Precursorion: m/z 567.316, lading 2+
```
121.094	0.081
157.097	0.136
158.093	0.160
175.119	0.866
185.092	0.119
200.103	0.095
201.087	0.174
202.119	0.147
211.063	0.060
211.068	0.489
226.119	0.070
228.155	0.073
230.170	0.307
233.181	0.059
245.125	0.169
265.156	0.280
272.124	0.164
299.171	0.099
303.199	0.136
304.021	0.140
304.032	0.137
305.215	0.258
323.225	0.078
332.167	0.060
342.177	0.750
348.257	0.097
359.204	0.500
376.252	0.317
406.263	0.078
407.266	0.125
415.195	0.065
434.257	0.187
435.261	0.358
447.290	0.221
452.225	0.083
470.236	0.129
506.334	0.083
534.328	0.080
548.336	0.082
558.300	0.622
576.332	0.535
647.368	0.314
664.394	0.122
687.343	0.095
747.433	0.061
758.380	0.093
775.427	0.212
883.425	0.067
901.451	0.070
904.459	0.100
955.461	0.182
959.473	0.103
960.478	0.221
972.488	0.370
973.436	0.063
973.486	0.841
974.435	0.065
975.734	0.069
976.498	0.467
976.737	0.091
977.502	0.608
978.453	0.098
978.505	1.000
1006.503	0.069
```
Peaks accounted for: 175.119 [y_1 +R]; 359.204 [y_3 +PS]; 558.300 [y_5 +AQ]; 687.343 [y_6 +E]; 758.380 [y_7 +A]; 376.252 [b_1 +(tmtpro)-A]; 447.290 [b_2 +A]; 576.332 [b_3 +E]; 647.368 [b_4 +A]; 775.427 [b_5 +Q]; 158.093 [y_1-NH3]; 245.125 [y_2-NH3]; 342.177 [y_3-NH3]; 470.236 [y_4-NH3]; 348.257 [a_1]; 548.336 [a_3]; 747.433 [a_5]; 272.124 [int AEA]; 305.215 [tag ion]
Best hit: (tmtpro)-AAEAQPSR
Conf.: near certain
Modifications: a TMTpro tag on the N-terminus | Monoisotopic mass: 1132.6161 Da | Cleavages seen: 6 of 7 | Protein match: Solute carrier organic anion transporter family member 1B2 (Slco1b2, Q9QZX8) | Species: Rattus norvegicus | Residues the ladder does not order: P6-S7

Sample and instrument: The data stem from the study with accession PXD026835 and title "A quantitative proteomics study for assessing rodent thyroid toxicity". The sample was taken from Rattus norvegicus. Recorded for this sample: strain: Wistar (RjHan:WI), male; material: liver; fraction: 1. For digestion, trypsin was used. The instrument in this experiment was Q Exactive HF; ions were fragmented by HCD.